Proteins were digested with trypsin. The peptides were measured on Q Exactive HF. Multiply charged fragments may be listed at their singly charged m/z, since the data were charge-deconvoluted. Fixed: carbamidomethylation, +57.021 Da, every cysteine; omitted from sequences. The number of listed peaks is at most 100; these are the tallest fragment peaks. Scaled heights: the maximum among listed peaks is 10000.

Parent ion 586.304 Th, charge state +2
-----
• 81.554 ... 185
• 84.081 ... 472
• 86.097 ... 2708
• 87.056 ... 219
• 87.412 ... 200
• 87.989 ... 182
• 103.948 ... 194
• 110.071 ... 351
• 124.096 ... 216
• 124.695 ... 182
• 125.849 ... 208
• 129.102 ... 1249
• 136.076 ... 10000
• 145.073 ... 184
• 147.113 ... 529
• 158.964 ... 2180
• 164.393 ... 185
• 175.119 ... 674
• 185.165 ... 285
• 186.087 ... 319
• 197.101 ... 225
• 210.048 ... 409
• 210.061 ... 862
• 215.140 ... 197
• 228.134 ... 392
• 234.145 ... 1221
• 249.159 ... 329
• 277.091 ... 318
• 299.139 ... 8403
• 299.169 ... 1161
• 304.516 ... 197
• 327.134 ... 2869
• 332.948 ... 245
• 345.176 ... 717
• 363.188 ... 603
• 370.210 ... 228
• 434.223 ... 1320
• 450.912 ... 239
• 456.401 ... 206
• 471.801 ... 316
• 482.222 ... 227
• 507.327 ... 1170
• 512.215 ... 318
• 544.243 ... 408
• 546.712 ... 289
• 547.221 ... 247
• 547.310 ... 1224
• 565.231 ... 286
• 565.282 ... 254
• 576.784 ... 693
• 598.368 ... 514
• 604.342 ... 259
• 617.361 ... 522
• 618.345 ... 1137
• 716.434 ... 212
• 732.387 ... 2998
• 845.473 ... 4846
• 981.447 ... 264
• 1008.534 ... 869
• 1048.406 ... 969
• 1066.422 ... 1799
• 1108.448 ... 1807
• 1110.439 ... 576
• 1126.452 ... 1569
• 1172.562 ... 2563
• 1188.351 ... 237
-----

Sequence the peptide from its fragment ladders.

With a charge of 2+, the precursor at m/z 586.304 amounts to 1170.593 Da as a neutral molecule.

y series, C-terminal residue first, counted from water plus a proton (19.018):
y1 147.113: +128.095 = K
y2 234.145: +87.032 = S
y3 363.188: +129.043 = E
y4 434.223: +71.035 = A
y5 547.310: +113.087 = L/I
y6 618.345: +71.035 = A
y7 732.387: +114.042 = N
y8 845.473: +113.086 = L/I
y9 1008.534: +163.061 = Y
Final y -> MH+: 163.07 = Y

YYLNALAESK, calculated mass 1170.592 Da, is the peptide that was matched. The mass differences alone cannot distinguish L from I.

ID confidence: near certain
What each peak is: 84.081 imm(K-17); 86.097 imm(L/I); 87.056 imm(N); 129.102 y1-18; 136.076 imm(Y); 147.113 y1; 186.087 NA internal; 228.134 LN internal; 234.145 y2; 299.139 a2; 299.169 LNA internal; 327.134 b2; 345.176 y3-18; 363.188 y3; 370.210 NALA internal; 434.223 y4; 547.310 y5; 618.345 y6; 732.387 y7; 845.473 y8; 1008.534 y9